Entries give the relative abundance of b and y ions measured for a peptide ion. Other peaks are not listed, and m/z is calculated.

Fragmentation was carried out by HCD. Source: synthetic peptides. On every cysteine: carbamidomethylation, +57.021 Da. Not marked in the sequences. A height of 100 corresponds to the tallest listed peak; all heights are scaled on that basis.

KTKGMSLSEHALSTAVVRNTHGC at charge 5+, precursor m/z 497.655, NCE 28
179.048 100 y1
230.150 5 b2
236.070 23 y2
367.190 12 b10³⁺
373.129 5 y3
390.869 7 b11³⁺
422.198 2 y7²⁺
471.732 5 y8²⁺
481.752 6 b9²⁺
507.251 9 y9²⁺
508.256 14 y14³⁺
546.307 2 b5
550.282 10 b10²⁺
557.775 11 y10²⁺
580.281 19 y16³⁺
585.800 7 b11²⁺
601.291 57 y11²⁺
617.976 12 y17³⁺
633.339 2 b6
646.987 17 y18³⁺
657.833 41 y12²⁺
690.667 2 y19³⁺
693.351 21 y13²⁺
709.674 7 y20³⁺
744.321 4 y6
761.881 3 y14²⁺
843.389 5 y7
869.918 2 y16²⁺
1201.574 2 y11

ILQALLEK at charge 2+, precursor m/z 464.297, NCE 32
147.113 16 y1
227.175 39 b2
251.665 1 y4²⁺
276.155 27 y2
351.213 1 y6²⁺
355.234 7 b3
389.239 42 y3
407.755 5 y7²⁺
426.271 23 b4
502.324 26 y4
539.355 4 b5
573.361 60 y5
701.419 100 y6
814.503 60 y7

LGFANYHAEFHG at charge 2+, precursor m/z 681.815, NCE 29
171.113 18 b2
213.098 67 y2
318.181 53 b3
360.167 28 y3
487.709 36 y8²⁺
489.209 29 y4
523.228 47 y9²⁺
560.246 56 y5
596.762 80 y10²⁺
625.273 100 y11²⁺
644.299 41 b11²⁺
697.305 58 y6
860.369 52 y7
974.411 63 y8
1003.463 21 b9
1045.449 54 y9
1150.532 46 b10

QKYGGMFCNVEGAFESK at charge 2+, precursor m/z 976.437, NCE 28
147.113 21 y1
234.145 100 y2
257.161 29 b2
363.187 42 y3
420.224 84 b3
477.246 12 b4
510.256 72 y4
581.293 17 y5
638.314 99 y6
665.308 4 b6
767.357 94 y7
795.347 19 b14²⁺
812.376 6 b7
848.361 26 y15²⁺
859.869 13 b15²⁺
866.425 24 y8
903.385 24 b16²⁺
912.408 42 y16²⁺
972.407 4 b8
980.468 42 y9
1140.499 60 y10
1185.518 14 b10
1287.567 65 y11
1314.561 21 b11
1418.608 19 y12
1442.619 6 b13
1475.629 25 y13
1532.651 66 y14
1695.714 49 y15
1718.730 6 b15

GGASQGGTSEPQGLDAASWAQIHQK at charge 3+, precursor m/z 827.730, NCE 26
147.113 9 y1
186.087 17 b3
273.119 18 b4
275.171 9 y2
401.178 18 b5
412.230 22 y3
499.264 9 y8²⁺
525.314 8 y4
534.783 5 y9²⁺
627.815 7 y11²⁺
653.373 7 y5
724.410 21 y6
825.423 100 y15²⁺
832.343 7 b10
889.945 11 y16²⁺
910.489 12 y7
933.461 16 y17²⁺
983.984 9 y18²⁺
997.521 25 y8
1012.495 17 y19²⁺
1041.006 68 y20²⁺
1068.558 12 y9
1105.035 7 y21²⁺
1139.596 9 y10
1254.623 13 y11

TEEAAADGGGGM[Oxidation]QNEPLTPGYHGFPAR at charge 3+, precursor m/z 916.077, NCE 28
175.119 10 y1
231.098 73 b2
342.682 8 y6²⁺
343.209 30 y3
360.140 49 b3
431.177 37 b4
490.277 8 y4
501.251 55 y9²⁺
547.299 21 y5
551.775 17 y10²⁺
573.251 7 b6
656.844 19 y12²⁺
684.358 16 y6
688.278 4 b7
842.416 4 y15²⁺
904.442 7 y8
944.444 6 y17²⁺
972.955 6 y18²⁺
1001.495 100 y9
1029.976 21 y20²⁺
1087.490 14 y21²⁺
1102.543 22 y10
1123.008 15 y22²⁺
1158.527 10 y23²⁺
1194.045 6 y24²⁺
1258.567 7 y25²⁺
1312.680 44 y12
1434.544 7 b15

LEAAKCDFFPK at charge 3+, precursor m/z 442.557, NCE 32
147.113 15 y1
243.134 21 b2
244.166 100 y2
314.171 2 b3
391.234 10 y3
394.684 1 b7²⁺
407.184 1 y6²⁺
471.231 21 y7²⁺
506.750 16 y8²⁺
538.302 11 y4
542.268 24 y9²⁺
606.790 11 y10²⁺
653.329 8 y5
788.361 1 b7
813.360 32 y6
935.429 1 b8
941.455 12 y7
1012.492 4 y8
1083.529 1 y9

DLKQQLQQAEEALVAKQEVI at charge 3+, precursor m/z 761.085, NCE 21
132.102 27 y1
229.118 2 b2
231.170 16 y2
357.213 1 b3
360.213 1 y3
393.740 1 y7²⁺
427.740 1 b7²⁺
450.282 1 y8²⁺
485.272 4 b4
485.800 1 y9²⁺
488.271 2 y4
491.769 2 b8²⁺
527.288 4 b9²⁺
550.322 1 y10²⁺
591.809 6 b10²⁺
613.330 2 b5
614.843 1 y11²⁺
616.366 11 y5
656.331 11 b11²⁺
687.404 18 y6
691.849 28 b12²⁺
714.391 1 y13²⁺
726.414 3 b6
748.391 25 b13²⁺
778.420 1 y14²⁺
786.472 16 y7
797.925 19 b14²⁺
833.444 16 b15²⁺
834.962 1 y15²⁺
854.473 3 b7
897.491 7 b16²⁺
898.991 1 y16²⁺
899.556 6 y8
961.521 16 b17²⁺
963.021 2 y17²⁺
970.593 3 y9
982.532 1 b8
1026.042 100 b18²⁺
1053.569 2 b9
1075.576 44 b19²⁺
1099.636 2 y10
1182.611 1 b10
1228.678 1 y11
1299.715 1 y12
1382.691 1 b12

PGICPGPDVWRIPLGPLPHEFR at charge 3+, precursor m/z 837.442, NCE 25
155.081 16 b2
175.119 10 y1
268.166 18 b3
322.187 10 y2
428.196 50 b4
476.754 4 y8²⁺
525.249 4 b5
581.822 4 y10²⁺
618.303 5 b11²⁺
674.845 8 b12²⁺
685.342 5 y5
716.415 3 y12²⁺
723.372 4 b13²⁺
779.914 4 b14²⁺
794.350 8 b8
808.424 5 b15²⁺
858.988 15 y14²⁺
893.419 3 b9
952.500 3 y8
965.028 11 y16²⁺
993.539 11 y17²⁺
1042.065 100 y18²⁺
1095.070 7 b20²⁺
1122.081 22 y19²⁺
1162.637 8 y10
1207.134 6 y21²⁺

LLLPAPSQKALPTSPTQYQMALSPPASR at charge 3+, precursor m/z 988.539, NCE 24
175.119 6 y1
227.175 60 b2
262.151 4 y2
340.259 20 b3
430.241 7 y4
508.349 9 b5
527.294 100 y5
614.326 69 y6
727.410 32 y7
773.888 19 y14²⁺
798.447 38 y8
817.404 4 y15²⁺
916.454 25 y17²⁺
929.487 31 y9
954.035 4 b18²⁺
1018.065 6 b19²⁺
1019.625 4 b10
1057.546 17 y10
1083.585 5 b20²⁺
1119.104 10 b21²⁺
1132.709 22 b11
1175.646 8 b22²⁺
1219.162 8 b23²⁺
1220.609 14 y11
1228.634 18 y23²⁺
1312.679 42 y25²⁺
1369.221 6 y26²⁺
1417.841 7 b14

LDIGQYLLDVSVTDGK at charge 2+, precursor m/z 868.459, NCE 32
204.134 77 y2
229.118 55 b2
420.209 98 y4
606.309 70 y6
705.378 100 y7
820.405 83 y8
933.489 89 y9
1046.573 90 y10
1209.636 60 y11
1394.716 59 y13

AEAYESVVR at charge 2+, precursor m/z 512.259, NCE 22
175.119 4 y1
201.087 64 b2
272.124 27 b3
274.187 5 y2
373.256 4 y3
376.701 3 y6²⁺
412.219 11 y7²⁺
435.187 6 b4
460.288 19 y4
476.740 4 y8²⁺
564.230 3 b5
589.330 38 y5
752.394 44 y6
823.431 100 y7
849.399 1 b8
952.473 2 y8

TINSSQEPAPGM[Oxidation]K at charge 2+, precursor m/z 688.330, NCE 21
147.113 8 y1
215.139 37 b2
329.182 34 b3
416.214 14 b4
448.222 96 y4
503.246 6 b5
581.264 100 y11²⁺
616.312 68 y6
631.305 11 b6
745.355 24 y7
760.347 35 b7
873.413 22 y8
928.437 41 b9
960.445 25 y9
1047.478 35 y10
1161.521 48 y11
1229.547 6 b12

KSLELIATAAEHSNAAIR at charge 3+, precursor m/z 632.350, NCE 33
175.119 100 y1
216.134 10 b2
288.203 18 y2
329.218 6 b3
359.240 7 y3
384.709 31 y7²⁺
430.277 9 y4
449.230 6 y8²⁺
458.261 6 b4
484.749 7 y9²⁺
520.268 11 y10²⁺
544.320 19 y5
570.791 15 y11²⁺
571.345 8 b5
606.310 32 y12²⁺
631.352 56 y6
662.852 19 y13²⁺
676.364 5 b13²⁺
684.429 6 b6
719.394 14 y14²⁺
733.386 3 b14²⁺
755.466 4 b7
768.411 36 y7
783.915 9 y15²⁺
840.457 8 y16²⁺
883.973 11 y17²⁺
897.454 15 y8
968.491 19 y9
1039.528 14 y10
1127.631 3 b11
1140.576 14 y11
1211.613 17 y12
1324.697 4 y13